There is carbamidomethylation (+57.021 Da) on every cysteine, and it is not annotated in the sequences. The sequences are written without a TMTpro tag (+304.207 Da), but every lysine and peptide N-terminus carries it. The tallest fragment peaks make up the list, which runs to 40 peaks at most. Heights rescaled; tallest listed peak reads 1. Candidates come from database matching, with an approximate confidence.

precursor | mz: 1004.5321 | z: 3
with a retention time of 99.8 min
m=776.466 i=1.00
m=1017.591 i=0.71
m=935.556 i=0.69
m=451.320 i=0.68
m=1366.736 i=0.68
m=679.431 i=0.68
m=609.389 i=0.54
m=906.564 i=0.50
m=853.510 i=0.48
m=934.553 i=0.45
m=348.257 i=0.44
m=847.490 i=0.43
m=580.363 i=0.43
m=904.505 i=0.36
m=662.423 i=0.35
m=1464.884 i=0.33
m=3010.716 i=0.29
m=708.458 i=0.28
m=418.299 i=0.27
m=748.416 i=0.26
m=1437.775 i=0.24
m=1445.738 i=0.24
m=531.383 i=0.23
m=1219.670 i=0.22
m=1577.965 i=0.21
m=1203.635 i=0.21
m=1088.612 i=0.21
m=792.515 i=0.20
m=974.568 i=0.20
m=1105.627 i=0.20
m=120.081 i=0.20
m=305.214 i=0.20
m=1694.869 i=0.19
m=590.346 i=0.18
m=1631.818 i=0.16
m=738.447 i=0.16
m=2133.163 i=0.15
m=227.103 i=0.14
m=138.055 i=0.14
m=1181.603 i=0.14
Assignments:
- 776.47: b4
- 451.32: y1
- 679.43: y3
- 906.56: y5
- 580.36: y2
- 662.42: b3
- 418.30: b1
- 1445.74: b11
- 531.38: b2
- 1203.64: b8
- 1088.61: b7
- 792.52: y4
- 974.57: b6
- 305.21: cleaved tag
- 1631.82: b12
Top hit: LLMNPTNDGGQWDM[+15.9949]LVNIVEK (0.95)
Modifications: oxidation on M14 | Precursor mass error: -0.3 ppm | Share of listed intensity explained: 41% | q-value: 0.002 | Protein match: Bleomycin hydrolase (Blmh, P70645) | Organism: Rattus norvegicus | Measured neutral mass: 3010.574 Da | Stretches of unproven order: P5-T6, G9-Q11, D13-V16

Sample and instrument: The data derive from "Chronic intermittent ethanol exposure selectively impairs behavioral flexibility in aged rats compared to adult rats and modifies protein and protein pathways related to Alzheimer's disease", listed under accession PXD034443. The origin of the sample is Rattus norvegicus. Recorded for this sample: material: hippocampus; time: aged (70 weeks old at start); tmt mix: ethanol gavage and water gavage rats; fraction: 9. Digest: trypsin. Which instrument? Q Exactive HF.